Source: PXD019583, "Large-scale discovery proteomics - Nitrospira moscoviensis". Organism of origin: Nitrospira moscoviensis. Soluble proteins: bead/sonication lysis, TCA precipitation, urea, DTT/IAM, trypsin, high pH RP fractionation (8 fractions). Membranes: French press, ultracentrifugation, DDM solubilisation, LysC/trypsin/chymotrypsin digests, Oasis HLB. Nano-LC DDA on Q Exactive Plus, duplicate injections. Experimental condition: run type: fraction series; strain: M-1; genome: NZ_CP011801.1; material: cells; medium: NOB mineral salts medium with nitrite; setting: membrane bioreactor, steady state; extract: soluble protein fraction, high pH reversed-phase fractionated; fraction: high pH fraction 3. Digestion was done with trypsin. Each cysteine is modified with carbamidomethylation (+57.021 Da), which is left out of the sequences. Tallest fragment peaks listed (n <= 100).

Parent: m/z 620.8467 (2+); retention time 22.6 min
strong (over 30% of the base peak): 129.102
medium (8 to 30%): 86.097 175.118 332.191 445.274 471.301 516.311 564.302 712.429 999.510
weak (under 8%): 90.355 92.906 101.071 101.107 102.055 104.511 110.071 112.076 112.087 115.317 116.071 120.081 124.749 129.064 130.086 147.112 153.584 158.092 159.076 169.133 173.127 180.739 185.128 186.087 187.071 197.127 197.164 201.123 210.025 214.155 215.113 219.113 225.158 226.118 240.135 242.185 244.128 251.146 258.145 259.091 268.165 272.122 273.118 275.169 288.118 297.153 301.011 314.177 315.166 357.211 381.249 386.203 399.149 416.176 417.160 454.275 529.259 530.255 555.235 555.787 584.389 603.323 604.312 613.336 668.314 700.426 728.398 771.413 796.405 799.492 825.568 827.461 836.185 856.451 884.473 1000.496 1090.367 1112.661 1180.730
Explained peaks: y1-H2O = 129.102 | y7 = 712.429 | imm(L/I) = 86.097 | y10 = 999.510 | y3 = 332.191 | y11++ = 564.302 | y4 = 445.274 | y5 = 516.311 | y1 = 147.112 | b2 = 242.185 | int. KDGD = 416.176 | b5 = 529.259 | y9 = 884.473 | int. PVA = 268.165 | imm(Q) = 101.071 | y1-NH3 = 130.086 | y3-NH3 = 315.166 | b3 = 357.211 | imm(K) = 101.107 | y8 = 827.461 | b8 = 796.405 | y11-NH3++ = 555.787 | y2-NH3 = 258.145 | int. PVAL = 381.249 | y2 = 275.169 | b2-NH3 = 225.158
Likeliest peptide: IKDGDPVALGQK (99%)
Modifications: none
Molecular formula: C54H93N15O18
Calculated monoisotopic mass: 1239.6823 Da
Share of listed intensity explained: 59%
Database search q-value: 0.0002
Protein: DNA-directed RNA polymerase subunit beta' (rpoC, A0A0K2G9J9)
Organism: Nitrospira moscoviensis
Neutral mass: 1239.679 Da